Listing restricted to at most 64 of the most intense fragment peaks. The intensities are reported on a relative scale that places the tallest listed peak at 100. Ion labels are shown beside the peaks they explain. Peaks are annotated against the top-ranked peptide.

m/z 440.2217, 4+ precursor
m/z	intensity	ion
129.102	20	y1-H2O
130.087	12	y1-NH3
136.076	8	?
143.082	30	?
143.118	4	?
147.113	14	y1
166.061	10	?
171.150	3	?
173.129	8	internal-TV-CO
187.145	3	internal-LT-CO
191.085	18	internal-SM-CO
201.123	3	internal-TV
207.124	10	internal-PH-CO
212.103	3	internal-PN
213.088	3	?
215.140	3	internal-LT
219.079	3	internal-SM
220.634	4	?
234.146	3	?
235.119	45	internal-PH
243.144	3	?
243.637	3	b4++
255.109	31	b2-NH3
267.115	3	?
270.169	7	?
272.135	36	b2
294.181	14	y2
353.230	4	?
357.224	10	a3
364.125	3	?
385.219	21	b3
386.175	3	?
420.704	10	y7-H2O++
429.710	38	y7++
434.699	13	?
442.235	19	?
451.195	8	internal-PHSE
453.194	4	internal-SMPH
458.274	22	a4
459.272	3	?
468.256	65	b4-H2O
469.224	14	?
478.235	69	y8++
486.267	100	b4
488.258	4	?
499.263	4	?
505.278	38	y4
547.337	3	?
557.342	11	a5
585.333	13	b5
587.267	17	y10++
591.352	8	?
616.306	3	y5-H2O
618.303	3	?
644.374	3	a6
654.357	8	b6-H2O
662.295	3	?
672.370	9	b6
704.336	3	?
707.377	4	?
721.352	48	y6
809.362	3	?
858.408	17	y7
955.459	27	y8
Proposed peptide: DRLTVSMPHSEPNFK
ID confidence: 99%
Modified residues: none
Molecular formula: C76H120N22O24S
Error: +0.6 ppm
Protein: Urease accessory protein UreE (ureE, A0A1Q9JC52)
Position in protein: 147-161
Observed mass: 1756.858 Da
Order not fixed by the main ion series: D1-R2, S10-E11, P12-N13

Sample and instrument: Recorded for this sample: organism: Helicobacter pylori. enzyme=trypsin.